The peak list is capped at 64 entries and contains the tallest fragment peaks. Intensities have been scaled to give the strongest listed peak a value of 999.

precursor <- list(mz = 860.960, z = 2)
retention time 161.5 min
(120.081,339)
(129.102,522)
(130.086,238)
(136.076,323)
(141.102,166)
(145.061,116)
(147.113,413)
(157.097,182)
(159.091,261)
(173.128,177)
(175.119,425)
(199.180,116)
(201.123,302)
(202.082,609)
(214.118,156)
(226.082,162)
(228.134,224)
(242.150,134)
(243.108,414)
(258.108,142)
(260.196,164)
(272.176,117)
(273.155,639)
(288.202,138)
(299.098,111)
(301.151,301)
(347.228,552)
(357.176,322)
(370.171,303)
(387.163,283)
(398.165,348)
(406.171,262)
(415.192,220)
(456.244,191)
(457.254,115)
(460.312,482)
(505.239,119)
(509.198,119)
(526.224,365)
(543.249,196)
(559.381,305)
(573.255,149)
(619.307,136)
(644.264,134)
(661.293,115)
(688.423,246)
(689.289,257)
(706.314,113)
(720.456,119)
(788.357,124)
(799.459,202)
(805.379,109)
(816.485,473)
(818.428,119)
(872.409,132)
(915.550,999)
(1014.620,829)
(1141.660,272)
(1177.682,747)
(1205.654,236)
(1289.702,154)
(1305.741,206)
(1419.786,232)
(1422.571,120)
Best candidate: SGGVNQYVVQEVLSIK with an M+1 precursor (very likely)
Modified residues: none
Molecular formula: C76H126N20O25
Theoretical neutral mass: 1718.9203 Da
Organism: Homo sapiens
Ion assignments: 147.113 -> y1; 260.196 -> y2; 347.228 -> y3; 460.312 -> y4; 559.381 -> y5; 688.423 -> y6; 816.485 -> y7; 915.550 -> y8; 1014.620 -> y9; 1177.682 -> y10; 1305.741 -> y11; 1419.786 -> y12; 145.061 -> b2; 202.082 -> b3; 301.151 -> b4; 415.192 -> b5; 543.249 -> b6; 706.314 -> b7; 805.379 -> b8; 129.102 -> y1-18; 130.086 -> y1-17; 799.459 -> y7-17; 398.165 -> b5-17; 526.224 -> b6-17; 689.289 -> b7-17; 788.357 -> b8-17; 273.155 -> a4; 157.097 -> internal-GV; 173.128 -> internal-LS-28; 201.123 -> internal-LS; 214.118 -> internal-VN; 228.134 -> internal-VQ; 243.108 -> internal-NQ; 258.108 -> internal-QE; 357.176 -> internal-VQE; 406.171 -> internal-NQY; 456.244 -> internal-VVQE; 505.239 -> internal-VNQY; 136.076 -> imm(Y)

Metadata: Source species: Homo sapiens. Experimental condition: run type: fraction series; strain: HEK293; material: cells; dose: 250 µg peptide; fraction: 04. Digestion: trypsin. Method used for fragmentation: HCD.